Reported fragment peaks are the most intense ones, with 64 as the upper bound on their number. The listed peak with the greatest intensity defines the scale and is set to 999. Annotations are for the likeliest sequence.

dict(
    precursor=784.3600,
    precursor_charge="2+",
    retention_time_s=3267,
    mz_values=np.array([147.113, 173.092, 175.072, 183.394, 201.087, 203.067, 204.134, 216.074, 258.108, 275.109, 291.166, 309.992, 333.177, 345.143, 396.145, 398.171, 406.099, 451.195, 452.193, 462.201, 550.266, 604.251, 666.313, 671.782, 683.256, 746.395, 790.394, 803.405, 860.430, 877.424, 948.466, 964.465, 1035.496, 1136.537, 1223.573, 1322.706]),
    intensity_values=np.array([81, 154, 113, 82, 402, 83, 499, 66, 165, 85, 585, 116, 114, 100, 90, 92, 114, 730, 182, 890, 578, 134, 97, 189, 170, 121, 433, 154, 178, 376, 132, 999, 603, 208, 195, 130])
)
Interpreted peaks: 147.113 -> y1 +K | 204.134 -> y2 +G | 333.177 -> y3 +E | 790.394 -> y8 | 877.424 -> y9 +S | 964.465 -> y10 +S | 1035.496 -> y11 +A | 1136.537 -> y12 +T | 1223.573 -> y13 +S | 201.087 -> b2 +AE | 258.108 -> b3 +G | 345.143 -> b4 +S | 604.251 -> b7 +STA | 173.092 -> a2 | 175.072 -> int(SS)
Candidates:
1) AEGSSTASSGSQ(deam)LAEGK [firm, 99%]
Mods: deamidation on Q12
Elemental formula: C61H102N18O30
Error: +2.9 ppm
Share of listed intensity explained: 48%
Bonds covered: 11 of 16
Organism: Homo sapiens
Neutral mass: 1566.705 Da
Stretches of unproven order: A1-E2, G10-A14

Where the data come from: In terms of species, the sample is from Homo sapiens. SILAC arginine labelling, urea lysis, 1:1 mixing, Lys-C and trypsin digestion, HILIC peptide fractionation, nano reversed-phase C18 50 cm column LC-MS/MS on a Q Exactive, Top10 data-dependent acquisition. The sample: strain: U2OS; material: whole cell lysate; method: SILAC (light vs heavy arginine), Q Exactive Top10 DDA. Digested with trypsin. Precursors were fragmented using HCD.